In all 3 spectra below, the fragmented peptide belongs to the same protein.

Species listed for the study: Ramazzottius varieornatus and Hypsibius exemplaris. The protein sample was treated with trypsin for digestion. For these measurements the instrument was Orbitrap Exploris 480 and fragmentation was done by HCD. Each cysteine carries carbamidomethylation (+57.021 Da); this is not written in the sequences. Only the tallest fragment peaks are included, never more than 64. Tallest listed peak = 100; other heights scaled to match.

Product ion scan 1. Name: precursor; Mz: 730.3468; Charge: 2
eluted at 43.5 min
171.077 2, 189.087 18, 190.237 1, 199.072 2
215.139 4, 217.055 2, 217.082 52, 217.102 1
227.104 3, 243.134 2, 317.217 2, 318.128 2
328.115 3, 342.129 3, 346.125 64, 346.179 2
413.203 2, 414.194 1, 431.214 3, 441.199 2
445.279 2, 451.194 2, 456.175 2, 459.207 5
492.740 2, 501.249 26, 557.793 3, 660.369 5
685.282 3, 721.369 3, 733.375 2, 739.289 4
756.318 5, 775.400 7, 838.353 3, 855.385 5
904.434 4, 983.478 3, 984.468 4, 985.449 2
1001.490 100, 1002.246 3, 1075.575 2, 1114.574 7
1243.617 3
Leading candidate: SEELPEDNTQAVK, probability 99%
Annotation:
* 317.217 = y3
* 445.279 = y4
* 660.369 = y6
* 775.400 = y7
* 904.434 = y8
* 1001.490 = y9
* 501.249 = y9(2+)
* 1114.574 = y10
* 557.793 = y10(2+)
* 1243.617 = y11
* 217.082 = b2
* 346.125 = b3
* 459.207 = b4
* 983.478 = y9-H2O
* 984.468 = y9-NH3
* 492.740 = y9-NH3(2+)
* 199.072 = b2-H2O
* 328.115 = b3-H2O
* 441.199 = b4-H2O
* 189.087 = a2
* 318.128 = a3
* 431.214 = a4
* 215.139 = internal EL-CO
* 227.104 = internal PE
* 243.134 = internal EL
* 342.129 = internal PED
* 456.175 = internal PEDN
* 685.282 = internal PEDNTQ

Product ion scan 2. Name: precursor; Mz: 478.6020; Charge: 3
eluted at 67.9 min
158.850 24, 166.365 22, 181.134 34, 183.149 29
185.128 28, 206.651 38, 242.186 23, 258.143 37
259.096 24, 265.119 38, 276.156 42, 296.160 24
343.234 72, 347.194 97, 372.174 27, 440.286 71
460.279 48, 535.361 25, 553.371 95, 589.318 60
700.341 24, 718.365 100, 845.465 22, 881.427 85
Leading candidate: KLTPIYEELAEK, probability 99%
Annotation:
* 276.156 = y2
* 347.194 = y3
* 460.279 = y4
* 589.318 = y5
* 718.365 = y6
* 881.427 = y7
* 242.186 = b2
* 343.234 = b3
* 440.286 = b4
* 553.371 = b5
* 845.465 = b7
* 258.143 = y2-H2O
* 700.341 = y6-H2O
* 535.361 = b5-H2O
* 185.128 = internal LA
* 372.174 = internal EEL

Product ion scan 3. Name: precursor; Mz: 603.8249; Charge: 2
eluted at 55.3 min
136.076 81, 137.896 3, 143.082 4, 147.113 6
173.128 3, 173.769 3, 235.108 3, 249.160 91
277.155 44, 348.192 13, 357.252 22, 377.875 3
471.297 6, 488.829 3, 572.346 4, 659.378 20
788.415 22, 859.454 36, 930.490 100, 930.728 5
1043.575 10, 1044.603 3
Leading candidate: YLAAESTNPLK, probability 99%
Annotation:
* 147.113 = y1
* 357.252 = y3
* 471.297 = y4
* 572.346 = y5
* 659.378 = y6
* 788.415 = y7
* 859.454 = y8
* 930.490 = y9
* 1043.575 = y10
* 277.155 = b2
* 348.192 = b3
* 249.160 = a2
* 143.082 = internal AA
* 136.076 = Imm-Y

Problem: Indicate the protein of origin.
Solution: protein disulfide-isomerase (BV898_06823, A0A1W0WVG1, Hypsibius exemplaris).

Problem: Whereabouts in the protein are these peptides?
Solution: SEELPEDNTQAVK (300-312), KLTPIYEELAEK (344-355), YLAAESTNPLK (412-422).

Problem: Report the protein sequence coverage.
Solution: Covered: 36 of 442 residues = 8%.